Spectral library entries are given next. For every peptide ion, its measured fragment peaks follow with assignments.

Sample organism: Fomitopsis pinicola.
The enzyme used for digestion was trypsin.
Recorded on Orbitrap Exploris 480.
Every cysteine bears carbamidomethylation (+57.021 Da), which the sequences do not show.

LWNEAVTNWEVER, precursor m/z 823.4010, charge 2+
796.467,1.00
226.536,0.53
141.102,0.21
1103.539,0.20 <y9>
226.568,0.20
136.076,0.20
1346.631,0.20 <y11>
711.379,0.19
933.442,0.18 <y7>
1032.511,0.17 <y8>
300.169,0.12 <b2>
934.428,0.12
1232.566,0.11
272.176,0.10 <a2>
1330.615,0.09
175.119,0.08 <y1>
401.366,0.07
750.366,0.07
226.589,0.06
226.600,0.06
Probability correct: 99%